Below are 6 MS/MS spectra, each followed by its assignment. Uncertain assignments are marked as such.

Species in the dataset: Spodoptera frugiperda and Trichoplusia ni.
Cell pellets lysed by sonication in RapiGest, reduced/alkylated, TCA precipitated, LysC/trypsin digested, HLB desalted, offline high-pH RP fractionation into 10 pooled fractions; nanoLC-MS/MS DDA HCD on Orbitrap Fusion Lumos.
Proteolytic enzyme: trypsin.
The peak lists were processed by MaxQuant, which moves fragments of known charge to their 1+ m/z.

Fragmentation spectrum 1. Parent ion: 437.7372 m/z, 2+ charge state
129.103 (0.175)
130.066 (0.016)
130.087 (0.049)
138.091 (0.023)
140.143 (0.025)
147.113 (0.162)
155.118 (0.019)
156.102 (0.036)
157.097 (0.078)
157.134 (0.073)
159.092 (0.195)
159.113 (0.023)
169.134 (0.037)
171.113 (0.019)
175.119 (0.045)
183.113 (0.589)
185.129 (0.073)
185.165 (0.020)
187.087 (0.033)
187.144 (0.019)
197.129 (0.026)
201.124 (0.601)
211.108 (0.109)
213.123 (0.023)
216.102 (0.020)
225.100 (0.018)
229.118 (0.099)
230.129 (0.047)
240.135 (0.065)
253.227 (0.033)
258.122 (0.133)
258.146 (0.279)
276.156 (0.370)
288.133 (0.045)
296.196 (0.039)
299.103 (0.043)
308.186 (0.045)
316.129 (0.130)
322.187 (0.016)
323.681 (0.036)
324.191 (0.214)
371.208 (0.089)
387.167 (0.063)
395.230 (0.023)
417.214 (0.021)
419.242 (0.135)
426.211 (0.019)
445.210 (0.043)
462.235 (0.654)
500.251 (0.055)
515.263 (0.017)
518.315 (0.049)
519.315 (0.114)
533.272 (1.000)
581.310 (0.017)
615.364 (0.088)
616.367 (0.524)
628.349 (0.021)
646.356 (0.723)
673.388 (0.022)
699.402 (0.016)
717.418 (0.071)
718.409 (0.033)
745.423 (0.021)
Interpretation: EVLAWEK
Probability correct: 0.98
PTMs: none; Elemental formula: C41H63N9O12
Fragment annotation: {"y(1)-H2O": 129.103, "y(1)-NH3": 130.087, "y(1)": 147.113, "int. LA-CO": 157.134, "W immonium": 159.092, "int. LA": 185.129, "a(2)": 201.124, "b(2)-H2O": 211.108, "b(2)": 229.118, "int. AW-CO": 230.129, "int. AW": 258.122, "y(2)-H2O": 258.146, "y(2)": 276.156, "int. WE-CO": 288.133, "int. WE": 316.129, "y(5)²⁺": 323.681, "b(3)-H2O": 324.191, "int. LAW": 371.208, "int. AWE": 387.167, "b(4)-H2O": 395.230, "y(3)-NH3": 445.210, "y(3)": 462.235, "int. LAWE": 500.251, "y(4)-H2O": 515.263, "y(4)": 533.272, "b(5)-H2O": 581.310, "y(5)-H2O": 628.349, "y(5)": 646.356, "y(6)": 745.423}

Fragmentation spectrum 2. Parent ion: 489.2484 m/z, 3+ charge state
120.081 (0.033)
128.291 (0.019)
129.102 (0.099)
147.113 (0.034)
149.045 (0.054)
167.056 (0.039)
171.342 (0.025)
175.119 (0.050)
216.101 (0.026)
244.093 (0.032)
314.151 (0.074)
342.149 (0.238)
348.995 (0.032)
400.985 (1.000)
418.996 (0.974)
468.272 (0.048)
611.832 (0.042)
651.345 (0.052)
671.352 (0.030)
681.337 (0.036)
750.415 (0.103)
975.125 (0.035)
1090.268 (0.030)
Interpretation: NEASEGKVEAYLR
Probability correct: 0.90
PTMs: none; Elemental formula: C62H100N18O23
Fragment annotation: {"y(1)": 175.119, "a(2)": 216.101, "b(2)": 244.093, "y(8)²⁺": 468.272, "y(11)²⁺": 611.832, "y(5)": 651.345, "y(6)": 750.415}

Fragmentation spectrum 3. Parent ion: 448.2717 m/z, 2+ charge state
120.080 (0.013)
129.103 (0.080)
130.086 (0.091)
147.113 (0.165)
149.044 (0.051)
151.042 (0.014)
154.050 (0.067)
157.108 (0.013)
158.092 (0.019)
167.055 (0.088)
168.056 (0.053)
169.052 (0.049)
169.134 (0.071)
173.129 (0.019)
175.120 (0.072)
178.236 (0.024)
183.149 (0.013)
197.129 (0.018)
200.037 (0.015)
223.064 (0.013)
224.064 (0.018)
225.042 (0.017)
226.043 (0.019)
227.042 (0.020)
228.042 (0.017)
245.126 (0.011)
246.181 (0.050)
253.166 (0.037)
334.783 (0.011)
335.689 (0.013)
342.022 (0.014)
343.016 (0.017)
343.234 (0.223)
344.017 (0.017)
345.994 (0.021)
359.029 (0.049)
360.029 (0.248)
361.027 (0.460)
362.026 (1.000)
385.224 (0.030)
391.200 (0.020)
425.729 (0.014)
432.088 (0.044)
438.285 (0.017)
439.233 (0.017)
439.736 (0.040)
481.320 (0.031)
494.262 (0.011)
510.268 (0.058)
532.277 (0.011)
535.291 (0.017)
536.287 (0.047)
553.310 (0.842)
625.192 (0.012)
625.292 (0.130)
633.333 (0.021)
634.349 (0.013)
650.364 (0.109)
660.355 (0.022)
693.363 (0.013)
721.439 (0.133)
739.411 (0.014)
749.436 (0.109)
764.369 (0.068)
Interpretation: RPIADPVK
Probability correct: 0.50
Fragment annotation: {"y(1)-H2O": 129.103, "y(1)-NH3": 130.086, "y(1)": 147.113, "y(2)": 246.181, "y(3)": 343.234, "b(4)": 438.285, "int. PIADP": 494.262, "b(5)-NH3": 536.287, "b(5)": 553.310, "b(6)-NH3": 633.333, "b(6)": 650.364, "a(7)": 721.439, "b(7)": 749.436}

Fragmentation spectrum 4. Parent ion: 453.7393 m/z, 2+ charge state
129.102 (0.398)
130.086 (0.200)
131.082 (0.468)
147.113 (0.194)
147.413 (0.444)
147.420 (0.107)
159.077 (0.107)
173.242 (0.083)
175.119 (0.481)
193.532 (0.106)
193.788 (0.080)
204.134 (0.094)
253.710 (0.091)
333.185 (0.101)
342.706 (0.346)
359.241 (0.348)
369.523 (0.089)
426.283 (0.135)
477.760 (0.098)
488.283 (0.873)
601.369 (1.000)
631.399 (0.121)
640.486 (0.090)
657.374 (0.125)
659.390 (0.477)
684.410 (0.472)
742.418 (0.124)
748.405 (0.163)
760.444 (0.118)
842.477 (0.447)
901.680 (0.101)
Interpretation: SAM(+15.99)IEALR
Probability correct: 0.90
PTMs: oxidation on M3; Elemental formula: C37H67N11O13S
Fragment annotation: {"a(2)": 131.082, "b(2)": 159.077, "y(1)": 175.119, "y(3)": 359.241, "y(4)": 488.283, "y(5)": 601.369, "y(6)-CH4SO": 684.410, "y(6)": 748.405}

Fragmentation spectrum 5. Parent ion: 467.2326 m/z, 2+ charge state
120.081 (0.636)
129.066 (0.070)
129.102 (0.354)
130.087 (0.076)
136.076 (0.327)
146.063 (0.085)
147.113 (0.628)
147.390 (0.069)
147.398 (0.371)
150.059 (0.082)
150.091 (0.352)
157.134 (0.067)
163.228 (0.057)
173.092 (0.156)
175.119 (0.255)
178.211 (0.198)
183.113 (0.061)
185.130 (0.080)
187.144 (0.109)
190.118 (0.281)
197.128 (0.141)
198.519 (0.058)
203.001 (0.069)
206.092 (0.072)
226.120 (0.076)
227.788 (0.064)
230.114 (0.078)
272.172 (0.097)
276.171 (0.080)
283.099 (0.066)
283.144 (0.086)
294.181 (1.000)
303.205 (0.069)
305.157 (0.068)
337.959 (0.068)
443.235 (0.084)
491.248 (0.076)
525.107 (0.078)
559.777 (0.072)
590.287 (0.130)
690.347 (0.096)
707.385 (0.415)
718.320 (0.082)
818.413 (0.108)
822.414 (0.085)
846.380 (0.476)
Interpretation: none found

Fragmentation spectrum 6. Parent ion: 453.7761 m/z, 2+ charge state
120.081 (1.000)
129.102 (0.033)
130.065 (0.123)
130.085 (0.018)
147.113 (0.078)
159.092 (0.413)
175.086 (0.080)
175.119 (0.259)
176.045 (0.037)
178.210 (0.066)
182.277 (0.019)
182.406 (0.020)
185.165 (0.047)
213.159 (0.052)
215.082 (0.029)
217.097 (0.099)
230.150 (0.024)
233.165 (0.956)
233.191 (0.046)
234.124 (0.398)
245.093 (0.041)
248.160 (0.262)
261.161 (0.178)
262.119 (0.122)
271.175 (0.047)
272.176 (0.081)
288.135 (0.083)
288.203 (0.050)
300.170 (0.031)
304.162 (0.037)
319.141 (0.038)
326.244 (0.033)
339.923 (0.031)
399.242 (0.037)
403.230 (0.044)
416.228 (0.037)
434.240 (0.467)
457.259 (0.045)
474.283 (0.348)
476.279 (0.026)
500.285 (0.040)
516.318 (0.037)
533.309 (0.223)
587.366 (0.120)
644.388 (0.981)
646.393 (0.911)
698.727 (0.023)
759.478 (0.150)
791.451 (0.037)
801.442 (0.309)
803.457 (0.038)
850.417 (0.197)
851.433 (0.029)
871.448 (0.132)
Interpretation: FILVWTK
Probability correct: 0.95
PTMs: none; Elemental formula: C47H71N9O9
Fragment annotation: {"F immonium": 120.081, "y(1)-H2O": 129.102, "y(1)-NH3": 130.085, "y(1)": 147.113, "W immonium": 159.092, "int. LV-CO": 185.165, "int. LV": 213.159, "y(2)-H2O": 230.150, "a(2)": 233.165, "y(2)": 248.160, "b(2)": 261.161, "int. WT": 288.135, "int. ILV": 326.244, "int. LVW": 399.242, "y(3)-H2O": 416.228, "y(3)": 434.240, "int. LVWT": 500.285, "y(4)": 533.309, "y(5)": 646.393, "y(6)": 759.478}